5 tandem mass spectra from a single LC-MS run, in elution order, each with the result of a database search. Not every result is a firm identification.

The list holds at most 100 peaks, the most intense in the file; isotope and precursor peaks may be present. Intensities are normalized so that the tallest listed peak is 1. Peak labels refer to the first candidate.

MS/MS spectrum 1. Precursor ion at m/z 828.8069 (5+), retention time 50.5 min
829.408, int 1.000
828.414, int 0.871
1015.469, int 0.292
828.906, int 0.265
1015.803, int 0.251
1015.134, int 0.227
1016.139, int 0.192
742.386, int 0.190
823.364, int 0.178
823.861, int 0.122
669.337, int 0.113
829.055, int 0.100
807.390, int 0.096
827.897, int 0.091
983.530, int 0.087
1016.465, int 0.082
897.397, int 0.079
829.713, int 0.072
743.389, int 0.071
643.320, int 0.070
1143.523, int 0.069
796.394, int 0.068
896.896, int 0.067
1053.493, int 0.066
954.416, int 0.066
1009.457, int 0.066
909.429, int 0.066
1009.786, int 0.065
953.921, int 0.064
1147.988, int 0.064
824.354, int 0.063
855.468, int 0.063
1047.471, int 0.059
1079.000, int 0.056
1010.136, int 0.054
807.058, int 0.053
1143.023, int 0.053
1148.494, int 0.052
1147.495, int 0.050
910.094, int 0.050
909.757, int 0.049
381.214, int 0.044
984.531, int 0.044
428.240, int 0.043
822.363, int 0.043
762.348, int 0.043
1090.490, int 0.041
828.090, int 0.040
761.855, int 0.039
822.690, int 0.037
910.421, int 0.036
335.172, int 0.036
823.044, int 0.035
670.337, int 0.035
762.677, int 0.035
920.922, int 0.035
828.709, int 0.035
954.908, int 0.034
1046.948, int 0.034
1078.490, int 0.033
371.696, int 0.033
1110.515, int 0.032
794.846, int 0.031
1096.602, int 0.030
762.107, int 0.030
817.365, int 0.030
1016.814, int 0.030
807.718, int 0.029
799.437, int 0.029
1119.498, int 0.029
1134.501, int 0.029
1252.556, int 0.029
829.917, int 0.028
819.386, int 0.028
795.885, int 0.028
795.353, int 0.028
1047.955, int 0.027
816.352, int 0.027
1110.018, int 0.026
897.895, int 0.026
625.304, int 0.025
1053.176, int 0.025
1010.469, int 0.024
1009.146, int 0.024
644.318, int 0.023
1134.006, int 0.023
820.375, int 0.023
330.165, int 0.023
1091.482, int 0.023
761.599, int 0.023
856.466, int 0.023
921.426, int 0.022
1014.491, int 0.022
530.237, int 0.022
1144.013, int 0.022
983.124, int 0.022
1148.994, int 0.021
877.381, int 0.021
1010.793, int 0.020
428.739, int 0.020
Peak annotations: 1252.556 -> y11 | 909.429 -> y24^3 | 1015.134 -> y27^3 +PGY | 530.237 -> b4 | 643.320 -> b5 +L | 742.386 -> b6 +V | 371.696 -> b6^2 | 855.468 -> b7 +I | 428.240 -> b7^2 | 983.530 -> b8 +Q | 1096.602 -> b9 +L | 1009.457 -> y18-H2O^2 | 1110.018 -> y20-NH3^2 | 625.304 -> b5-H2O | 428.739 -> b7^2 M+1 | 644.318 -> b5 M+1 | 743.389 -> b6 M+1 | 856.466 -> b7 M+1 | 909.757 -> y24^3 M+1 | 910.094 -> y24^3 M+2 | 910.421 -> y24^3 M+3 | 984.531 -> b8 M+1 | 1015.469 -> y27^3 M+1 | 1015.803 -> y27^3 M+2 | 1016.139 -> y27^3 M+3 | 1110.515 -> y20-NH3^2 M+1
Sequences that fit:
- HYQTLVIQLPGYPQHQTVTTTEITHHGTCQDVNHNK as its M+1 isotope [20%]
- HYQTLVIQLPGYPQ[Deamidated]HQTVTTTEITHHGTCQDVNHNK [15%]
- HYQTLVIQLPGYPQHQ[Deamidated]TVTTTEITHHGTCQDVNHNK [15%]
- something else [50%]

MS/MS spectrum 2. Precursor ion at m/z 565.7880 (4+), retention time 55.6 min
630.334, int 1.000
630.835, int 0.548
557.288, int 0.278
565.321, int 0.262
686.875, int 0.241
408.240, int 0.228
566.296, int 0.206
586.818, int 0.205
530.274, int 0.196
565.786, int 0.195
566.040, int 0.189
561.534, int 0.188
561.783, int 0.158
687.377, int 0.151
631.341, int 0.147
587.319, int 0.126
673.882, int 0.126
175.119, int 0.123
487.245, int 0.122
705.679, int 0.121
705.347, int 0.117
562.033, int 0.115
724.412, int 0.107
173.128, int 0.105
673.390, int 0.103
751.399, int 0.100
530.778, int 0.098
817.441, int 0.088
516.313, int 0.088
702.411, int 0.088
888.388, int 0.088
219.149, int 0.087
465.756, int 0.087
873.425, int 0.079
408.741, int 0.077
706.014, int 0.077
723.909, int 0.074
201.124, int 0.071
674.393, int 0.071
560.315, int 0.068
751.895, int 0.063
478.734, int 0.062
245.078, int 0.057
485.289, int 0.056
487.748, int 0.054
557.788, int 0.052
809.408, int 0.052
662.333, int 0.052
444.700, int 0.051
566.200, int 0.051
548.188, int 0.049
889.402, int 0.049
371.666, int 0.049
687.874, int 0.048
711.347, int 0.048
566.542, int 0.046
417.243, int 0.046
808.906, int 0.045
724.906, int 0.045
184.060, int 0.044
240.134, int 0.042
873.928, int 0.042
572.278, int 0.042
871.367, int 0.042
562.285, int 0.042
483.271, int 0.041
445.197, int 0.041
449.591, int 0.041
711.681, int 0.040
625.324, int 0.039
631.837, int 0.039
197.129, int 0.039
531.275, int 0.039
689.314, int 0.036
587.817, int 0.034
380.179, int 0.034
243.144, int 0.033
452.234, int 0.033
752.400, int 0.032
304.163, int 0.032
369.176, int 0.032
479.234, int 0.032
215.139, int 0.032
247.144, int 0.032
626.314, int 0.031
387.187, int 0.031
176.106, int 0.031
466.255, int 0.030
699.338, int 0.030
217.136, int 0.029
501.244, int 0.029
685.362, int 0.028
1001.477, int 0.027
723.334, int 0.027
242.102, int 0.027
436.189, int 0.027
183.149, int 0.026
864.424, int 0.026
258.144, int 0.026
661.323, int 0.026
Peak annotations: -
Sequences that fit: not identified

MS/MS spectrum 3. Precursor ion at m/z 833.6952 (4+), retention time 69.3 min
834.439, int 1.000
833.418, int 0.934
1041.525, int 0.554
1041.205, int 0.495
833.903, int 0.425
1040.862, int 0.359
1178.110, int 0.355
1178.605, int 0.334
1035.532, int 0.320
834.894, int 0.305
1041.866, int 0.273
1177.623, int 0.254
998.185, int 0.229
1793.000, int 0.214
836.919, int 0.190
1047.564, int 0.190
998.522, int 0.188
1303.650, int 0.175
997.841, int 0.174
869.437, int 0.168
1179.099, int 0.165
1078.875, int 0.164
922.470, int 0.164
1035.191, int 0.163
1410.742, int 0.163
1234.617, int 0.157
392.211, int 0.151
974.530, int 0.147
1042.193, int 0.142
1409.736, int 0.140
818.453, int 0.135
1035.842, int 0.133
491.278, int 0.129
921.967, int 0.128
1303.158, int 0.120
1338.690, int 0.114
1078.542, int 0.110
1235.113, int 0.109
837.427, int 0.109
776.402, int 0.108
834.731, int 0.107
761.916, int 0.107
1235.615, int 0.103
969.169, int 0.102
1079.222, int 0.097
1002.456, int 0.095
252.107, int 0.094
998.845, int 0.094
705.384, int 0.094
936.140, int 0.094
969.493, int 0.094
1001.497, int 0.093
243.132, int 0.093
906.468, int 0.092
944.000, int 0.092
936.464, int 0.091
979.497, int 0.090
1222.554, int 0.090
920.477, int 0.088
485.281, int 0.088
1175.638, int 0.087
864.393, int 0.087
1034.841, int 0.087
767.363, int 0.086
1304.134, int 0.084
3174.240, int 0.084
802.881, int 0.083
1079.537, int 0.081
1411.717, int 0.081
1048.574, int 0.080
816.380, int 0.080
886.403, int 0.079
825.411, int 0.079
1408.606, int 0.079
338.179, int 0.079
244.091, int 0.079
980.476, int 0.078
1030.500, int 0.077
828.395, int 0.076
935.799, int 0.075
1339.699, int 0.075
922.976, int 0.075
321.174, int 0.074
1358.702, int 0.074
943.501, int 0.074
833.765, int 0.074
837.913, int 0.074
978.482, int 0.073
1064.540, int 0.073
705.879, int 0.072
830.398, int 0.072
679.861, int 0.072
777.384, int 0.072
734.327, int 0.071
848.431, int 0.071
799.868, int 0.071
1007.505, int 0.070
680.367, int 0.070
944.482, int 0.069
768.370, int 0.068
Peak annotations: 920.477 -> y9 | 1358.702 -> y13 | 679.861 -> y13^2 | 836.919 -> y17^2 | 921.967 -> y19^2 +GI | 1178.110 -> y25^2 | 1234.617 -> y26^2 +I | 1411.717 -> y14-H2O | 828.395 -> y17-NH3^2 | 978.482 -> b21-NH3^2 | 680.367 -> y13^2 M+1 | 837.427 -> y17^2 M+1 | 922.470 -> y19^2 M+1 | 922.976 -> y19^2 M+2 | 1178.605 -> y25^2 M+1 | 1179.099 -> y25^2 M+2 | 1235.113 -> y26^2 M+1 | 1235.615 -> y26^2 M+2
Sequences that fit:
- GHKEIINAIDGIGGLGIGEGAPEIVTGSRDGTVK as its M+1 isotope [60%]
- something else [40%]

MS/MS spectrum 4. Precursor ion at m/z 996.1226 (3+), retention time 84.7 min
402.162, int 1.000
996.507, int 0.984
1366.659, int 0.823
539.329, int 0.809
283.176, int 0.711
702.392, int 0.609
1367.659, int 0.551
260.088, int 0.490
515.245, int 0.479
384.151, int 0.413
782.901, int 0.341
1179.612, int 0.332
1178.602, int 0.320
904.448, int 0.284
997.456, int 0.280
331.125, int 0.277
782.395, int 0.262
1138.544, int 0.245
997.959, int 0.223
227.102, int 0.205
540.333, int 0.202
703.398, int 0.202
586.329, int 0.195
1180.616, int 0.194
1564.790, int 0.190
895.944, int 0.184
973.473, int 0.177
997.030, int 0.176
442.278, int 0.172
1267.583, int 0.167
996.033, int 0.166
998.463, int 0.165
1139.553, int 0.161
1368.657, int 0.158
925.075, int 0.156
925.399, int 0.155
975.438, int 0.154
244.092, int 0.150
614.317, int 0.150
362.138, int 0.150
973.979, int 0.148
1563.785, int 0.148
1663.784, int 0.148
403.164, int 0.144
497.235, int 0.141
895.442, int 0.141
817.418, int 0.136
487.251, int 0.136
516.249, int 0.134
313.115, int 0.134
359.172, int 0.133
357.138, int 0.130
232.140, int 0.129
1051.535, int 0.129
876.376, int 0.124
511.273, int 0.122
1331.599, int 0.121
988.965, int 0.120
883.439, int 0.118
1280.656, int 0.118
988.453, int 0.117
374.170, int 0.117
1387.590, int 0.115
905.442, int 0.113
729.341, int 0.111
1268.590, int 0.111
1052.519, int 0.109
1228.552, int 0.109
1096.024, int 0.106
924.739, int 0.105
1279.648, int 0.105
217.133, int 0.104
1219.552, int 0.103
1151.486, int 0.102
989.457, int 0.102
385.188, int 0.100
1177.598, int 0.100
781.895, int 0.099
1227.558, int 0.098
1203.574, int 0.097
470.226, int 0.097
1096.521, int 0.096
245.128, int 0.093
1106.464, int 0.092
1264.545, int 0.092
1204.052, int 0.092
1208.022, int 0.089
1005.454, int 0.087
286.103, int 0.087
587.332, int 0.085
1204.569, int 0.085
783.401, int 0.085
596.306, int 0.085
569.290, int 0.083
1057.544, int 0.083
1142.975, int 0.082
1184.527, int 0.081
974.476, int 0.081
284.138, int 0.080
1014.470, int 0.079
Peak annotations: 232.140 -> y2 +GR | 442.278 -> y4 +PL | 539.329 -> y5 +P | 702.392 -> y6 +Y | 817.418 -> y7 +D | 904.448 -> y8 +S | 1138.544 -> y10 +SF | 1267.583 -> y11 +E | 1366.659 -> y12 +V | 260.088 -> b3 +SGD | 331.125 -> b4 +A | 402.162 -> b5 +A | 515.245 -> b6 +I | 614.317 -> b7 +V | 729.341 -> b8 +D | 876.376 -> b9 +M[Oxidation] | 975.438 -> b10 +V | 1227.558 -> y22-H2O^2 | 313.115 -> b4-H2O | 384.151 -> b5-H2O | 497.235 -> b6-H2O | 596.306 -> b7-H2O | 1264.545 -> b24-NH3^2 | 487.251 -> a6 | 244.092 -> internal GDA | 283.176 -> internal PGK | 362.138 -> internal VDM[Oxidation] | 403.164 -> b5 M+1 | 516.249 -> b6 M+1 | 540.333 -> y5 M+1 | 703.398 -> y6 M+1 | 1139.553 -> y10 M+1 | 1268.590 -> y11 M+1 | 1367.659 -> y12 M+1 | 1368.657 -> y12 M+2
Sequences that fit:
- SGDAAIVDM[Oxidation]VPGKPMC[Dioxidation]VESFSDYPPLGR [50%]
- SGDAAIVDM[Oxidation]VPGKPM[Dioxidation]CVESFSDYPPLGR [25%]
- something else [25%]
Too few site-determining ions to place the modification firmly.

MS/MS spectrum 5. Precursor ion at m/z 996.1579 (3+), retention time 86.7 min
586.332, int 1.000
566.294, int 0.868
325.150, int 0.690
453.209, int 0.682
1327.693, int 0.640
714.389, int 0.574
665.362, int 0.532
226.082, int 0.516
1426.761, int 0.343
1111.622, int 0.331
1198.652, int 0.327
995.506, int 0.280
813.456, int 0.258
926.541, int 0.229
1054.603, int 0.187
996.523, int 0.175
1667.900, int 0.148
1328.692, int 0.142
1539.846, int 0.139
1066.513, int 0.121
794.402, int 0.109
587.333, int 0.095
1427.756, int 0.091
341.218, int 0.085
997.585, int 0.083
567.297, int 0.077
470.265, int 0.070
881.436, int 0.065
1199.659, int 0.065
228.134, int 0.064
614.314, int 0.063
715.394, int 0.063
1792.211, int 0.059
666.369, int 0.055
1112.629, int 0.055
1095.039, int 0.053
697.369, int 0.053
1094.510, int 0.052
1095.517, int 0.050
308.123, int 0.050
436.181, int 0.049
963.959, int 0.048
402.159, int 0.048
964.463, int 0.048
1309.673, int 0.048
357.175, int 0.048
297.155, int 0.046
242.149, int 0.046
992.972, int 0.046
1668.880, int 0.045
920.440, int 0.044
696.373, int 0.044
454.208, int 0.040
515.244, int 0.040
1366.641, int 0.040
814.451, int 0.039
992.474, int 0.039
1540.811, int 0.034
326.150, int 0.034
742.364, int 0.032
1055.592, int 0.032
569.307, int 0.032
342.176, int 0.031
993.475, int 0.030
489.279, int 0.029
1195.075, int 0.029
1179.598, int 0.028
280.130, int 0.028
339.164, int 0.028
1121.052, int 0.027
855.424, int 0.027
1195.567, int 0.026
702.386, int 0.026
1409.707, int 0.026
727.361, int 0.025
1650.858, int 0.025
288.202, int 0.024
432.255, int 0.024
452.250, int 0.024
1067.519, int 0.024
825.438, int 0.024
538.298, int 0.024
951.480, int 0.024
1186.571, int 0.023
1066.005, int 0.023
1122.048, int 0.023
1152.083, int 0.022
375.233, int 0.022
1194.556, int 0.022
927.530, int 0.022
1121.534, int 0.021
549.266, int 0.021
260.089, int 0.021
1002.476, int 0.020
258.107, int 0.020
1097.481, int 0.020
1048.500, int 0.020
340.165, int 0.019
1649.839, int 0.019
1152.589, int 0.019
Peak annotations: 727.361 -> y7 | 1002.476 -> y9 +FQ | 1066.513 -> y20^2 | 1195.075 -> y23^2 +SLG | 228.134 -> b2 +VQ | 357.175 -> b3 +E | 470.265 -> b4 +L | 1186.571 -> y23-NH3^2 | 339.164 -> b3-H2O | 452.250 -> b4-H2O | 1195.567 -> y23^2 M+1
Sequences that fit:
- VQELQSLGFGPEEGSLQ[Deamidated]ALFQHGGDVSR [25%]
- VQELQSLGFGPEEGSLQALFQHGGDVSR as its M+1 isotope [15%]
- VQELQ[Deamidated]SLGFGPEEGSLQALFQHGGDVSR [10%]
- something else [50%]

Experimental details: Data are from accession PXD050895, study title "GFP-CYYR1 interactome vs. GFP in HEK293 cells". Sample from Homo sapiens. Recorded for this sample: strain: HEK293; material: cell lysate; extract: GFP-Trap affinity pull-down. Proteolytic enzyme: trypsin. Data were collected with HCD fragmentation on Q Exactive HF-X.